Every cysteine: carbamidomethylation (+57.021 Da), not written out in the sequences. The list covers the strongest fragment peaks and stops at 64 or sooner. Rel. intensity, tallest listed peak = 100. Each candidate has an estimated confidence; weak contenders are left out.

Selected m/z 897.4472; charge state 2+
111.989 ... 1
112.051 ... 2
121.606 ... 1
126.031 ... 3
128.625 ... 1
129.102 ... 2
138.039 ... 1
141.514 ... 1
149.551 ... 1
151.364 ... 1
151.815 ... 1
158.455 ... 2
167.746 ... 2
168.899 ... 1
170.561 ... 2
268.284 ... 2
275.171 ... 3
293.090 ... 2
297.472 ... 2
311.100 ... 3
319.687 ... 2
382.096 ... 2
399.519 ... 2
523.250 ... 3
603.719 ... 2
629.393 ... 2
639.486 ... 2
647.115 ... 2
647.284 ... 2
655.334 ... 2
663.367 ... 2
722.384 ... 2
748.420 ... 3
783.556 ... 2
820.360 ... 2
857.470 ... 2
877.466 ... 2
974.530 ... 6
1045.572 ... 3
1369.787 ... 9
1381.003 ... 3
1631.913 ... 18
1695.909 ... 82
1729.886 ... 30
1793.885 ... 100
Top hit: AEGS(ph)PVKAPM(ox)TQIIQK (90%)
Modifications: phosphorylation on S4 and oxidation on M10
Elemental formula: C74H129N20O27PS
Error: +0.2 ppm
Cleavages seen: 7 of 15
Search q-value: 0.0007
Order not fixed by the main ion series: A1-S4, P5-K7, M10-T11, Q15-K16
Explained peaks:
111.989 ... 1 [unassigned]
112.051 ... 2 [unassigned]
121.606 ... 1 [unassigned]
126.031 ... 3 [unassigned]
128.625 ... 1 [unassigned]
129.102 ... 2 [y1-H2O]
138.039 ... 1 [unassigned]
141.514 ... 1 [unassigned]
149.551 ... 1 [unassigned]
151.364 ... 1 [unassigned]
151.815 ... 1 [unassigned]
158.455 ... 2 [unassigned]
167.746 ... 2 [unassigned]
168.899 ... 1 [unassigned]
170.561 ... 2 [unassigned]
268.284 ... 2 [unassigned]
275.171 ... 3 [y2]
293.090 ... 2 [unassigned]
297.472 ... 2 [unassigned]
311.100 ... 3 [unassigned]
319.687 ... 2 [unassigned]
382.096 ... 2 [unassigned]
399.519 ... 2 [unassigned]
523.250 ... 3 [b6-H3PO4]
603.719 ... 2 [unassigned]
629.393 ... 2 [y5]
639.486 ... 2 [unassigned]
647.115 ... 2 [unassigned]
647.284 ... 2 [b12^2]
655.334 ... 2 [unassigned]
663.367 ... 2 [unassigned]
722.384 ... 2 [b8-H3PO4]
748.420 ... 3 [y14-H3PO4^2]
783.556 ... 2 [unassigned]
820.360 ... 2 [b8]
857.470 ... 2 [unassigned]
877.466 ... 2 [y7]
974.530 ... 6 [y8]
1045.572 ... 3 [y9]
1369.787 ... 9 [y12]
1381.003 ... 3 [unassigned]
1631.913 ... 18 [unassigned]
1695.909 ... 82 [unassigned]
1729.886 ... 30 [unassigned]
1793.885 ... 100 [prec]

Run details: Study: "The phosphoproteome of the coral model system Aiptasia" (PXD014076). The biological source of the sample is Exaiptasia diaphana. Phosphoproteomics of the sea anemone Aiptasia comparing aposymbiotic (symbiont-free) and symbiotic anemones. Experimental condition: material: whole anemones; extract: TiO2 phosphopeptide enrichment after high pH fractionation. The protease used was trypsin. Fragments with a clear isotope pattern were recalculated as singly charged ions.